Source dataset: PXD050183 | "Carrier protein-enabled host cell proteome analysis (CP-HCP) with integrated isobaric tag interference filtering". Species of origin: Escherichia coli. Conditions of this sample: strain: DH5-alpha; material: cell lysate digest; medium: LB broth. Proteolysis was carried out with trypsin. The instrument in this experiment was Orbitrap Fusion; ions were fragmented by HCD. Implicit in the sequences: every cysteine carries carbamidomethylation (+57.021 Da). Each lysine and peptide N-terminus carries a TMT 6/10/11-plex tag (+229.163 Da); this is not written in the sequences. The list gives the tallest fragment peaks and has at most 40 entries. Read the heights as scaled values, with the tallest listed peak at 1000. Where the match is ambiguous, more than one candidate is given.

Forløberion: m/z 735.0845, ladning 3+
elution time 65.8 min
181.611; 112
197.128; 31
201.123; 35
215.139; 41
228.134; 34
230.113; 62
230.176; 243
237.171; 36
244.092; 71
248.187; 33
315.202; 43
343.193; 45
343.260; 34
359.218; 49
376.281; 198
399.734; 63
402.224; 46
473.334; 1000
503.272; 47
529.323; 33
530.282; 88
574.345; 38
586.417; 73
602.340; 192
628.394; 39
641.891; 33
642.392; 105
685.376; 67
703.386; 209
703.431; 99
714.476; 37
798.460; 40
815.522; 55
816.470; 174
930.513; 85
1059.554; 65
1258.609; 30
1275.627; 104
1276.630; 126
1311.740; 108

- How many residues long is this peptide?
  Peptide length = 16 residues.

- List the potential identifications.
  GDTVTLNETDLTQIPK (almost certain, 99%)

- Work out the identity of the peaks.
  y(1) 376.281; y(2) 473.334; y(2)^2+ 237.171; y(3) 586.417; y(4) 714.476; y(5) 815.522; b(2) 402.224; b(3) 503.272; b(4) 602.340; b(5) 703.386; b(6) 816.470; b(7) 930.513; b(8) 1059.554; b(10) 1275.627; b(5)-18 685.376; b(6)-18 798.460; b(10)-17 1258.609; a(4) 574.345; internal TL-18 197.128; internal TV 201.123; internal TL 215.139; internal LN 228.134; internal TQ 230.113; internal NE 244.092; b(10) isotope 1276.630

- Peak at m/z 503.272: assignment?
  The peak at m/z 503.272 belongs to b(3), i.e. the first 3 residues (GDT), charge 1+.